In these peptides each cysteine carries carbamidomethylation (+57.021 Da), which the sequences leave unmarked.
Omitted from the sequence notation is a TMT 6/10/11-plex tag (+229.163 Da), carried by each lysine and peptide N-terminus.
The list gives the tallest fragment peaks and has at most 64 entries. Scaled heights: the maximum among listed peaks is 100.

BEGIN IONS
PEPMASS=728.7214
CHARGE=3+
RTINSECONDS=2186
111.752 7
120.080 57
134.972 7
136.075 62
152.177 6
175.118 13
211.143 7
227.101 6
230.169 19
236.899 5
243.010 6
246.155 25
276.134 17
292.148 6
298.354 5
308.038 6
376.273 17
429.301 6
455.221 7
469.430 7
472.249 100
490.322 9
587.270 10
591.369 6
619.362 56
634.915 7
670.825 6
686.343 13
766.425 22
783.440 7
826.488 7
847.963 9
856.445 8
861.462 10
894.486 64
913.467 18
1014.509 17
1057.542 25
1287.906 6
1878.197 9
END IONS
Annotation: 175.118 (y1 +R), 246.155 (y2 +A), 472.249 (y4 +PE), 587.270 (y5 +D), 686.343 (y6 +V), 856.445 (y8 +GL), 913.467 (y9 +G), 1014.509 (y10 +T), 490.322 (b2 +FL), 619.362 (b3 +E), 766.425 (b4 +F), 894.486 (b5 +Q), 1057.542 (b6 +Y), 455.221 (y4-NH3), 591.369 (a3), 227.101 (PE internal), 276.134 (FQ internal), 120.080 (imm F), 136.075 (imm Y), 230.169 (whole tag)
Proposed peptides:
- FLEFQYLTGGLVDPEAR (high)
Modifications: only the fixed ones; Bond coverage: 13 of 16; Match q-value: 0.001; Protein's organism: Gallus gallus; Observed mass: 2183.142 Da; Residues whose order the peaks leave open: F1-L2, G10-L11, P14-E15

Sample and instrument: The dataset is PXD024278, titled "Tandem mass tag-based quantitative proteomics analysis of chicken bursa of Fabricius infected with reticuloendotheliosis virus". The sample comes from Gallus gallus. Conditions of this sample: strain: specific-pathogen-free chicken; material: bursa of Fabricius; fraction: 5. Proteins were cut into peptides with trypsin. Instrument = Q Exactive Plus; fragmentation = HCD.